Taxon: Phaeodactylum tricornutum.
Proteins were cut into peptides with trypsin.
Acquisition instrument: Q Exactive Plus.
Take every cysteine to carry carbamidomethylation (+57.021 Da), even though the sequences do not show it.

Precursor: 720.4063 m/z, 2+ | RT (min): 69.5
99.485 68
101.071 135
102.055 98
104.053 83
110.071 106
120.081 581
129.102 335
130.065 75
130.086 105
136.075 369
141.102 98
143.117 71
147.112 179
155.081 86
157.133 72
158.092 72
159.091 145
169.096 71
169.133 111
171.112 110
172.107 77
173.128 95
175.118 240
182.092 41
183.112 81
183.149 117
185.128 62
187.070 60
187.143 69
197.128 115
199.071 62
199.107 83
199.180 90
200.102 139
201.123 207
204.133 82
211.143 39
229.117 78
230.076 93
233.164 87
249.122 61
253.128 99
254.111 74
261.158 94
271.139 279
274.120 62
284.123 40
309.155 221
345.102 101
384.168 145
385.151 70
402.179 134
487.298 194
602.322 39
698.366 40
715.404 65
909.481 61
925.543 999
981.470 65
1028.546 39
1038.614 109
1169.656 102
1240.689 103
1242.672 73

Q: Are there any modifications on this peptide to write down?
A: No reportable modification.

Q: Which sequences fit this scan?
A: QAAMIPLLDLAQR - secure

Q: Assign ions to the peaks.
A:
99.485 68 n/a
101.071 135 a1
102.055 98 n/a
104.053 83 imm. M
110.071 106 n/a
120.081 581 n/a
129.102 335 n/a
130.065 75 n/a
130.086 105 n/a
136.075 369 n/a
141.102 98 n/a
143.117 71 n/a
147.112 179 n/a
155.081 86 n/a
157.133 72 n/a
158.092 72 y1-NH3
159.091 145 n/a
169.096 71 n/a
169.133 111 n/a
171.112 110 n/a
172.107 77 a2
173.128 95 n/a
175.118 240 y1
182.092 41 b2-H2O
183.112 81 n/a
183.149 117 n/a
185.128 62 n/a
187.070 60 n/a
187.143 69 n/a
197.128 115 n/a
199.071 62 n/a
199.107 83 n/a
199.180 90 n/a
200.102 139 b2
201.123 207 n/a
204.133 82 n/a
211.143 39 n/a
229.117 78 n/a
230.076 93 n/a
233.164 87 n/a
249.122 61 n/a
253.128 99 b3-H2O
254.111 74 b3-NH3
261.158 94 n/a
271.139 279 b3
274.120 62 internal AAM
284.123 40 n/a
309.155 221 n/a
345.102 101 n/a
384.168 145 b4-H2O
385.151 70 b4-NH3
402.179 134 b4
487.298 194 y4
602.322 39 y5
698.366 40 n/a
715.404 65 y6
909.481 61 n/a
925.543 999 y8
981.470 65 n/a
1028.546 39 n/a
1038.614 109 y9
1169.656 102 y10
1240.689 103 y11
1242.672 73 n/a

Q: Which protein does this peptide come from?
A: Uncharacterized protein (PHATRDRAFT_22919, B7G964), residues 67 to 79.

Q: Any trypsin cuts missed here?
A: Zero missed sites.

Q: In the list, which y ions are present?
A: y1, y4, y5, y6, y8, y9, y10 and y11.

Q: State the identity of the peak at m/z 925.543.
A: What appears at m/z 925.543 is y8, namely the last 8 residues (PLLDLAQR), charge 1+.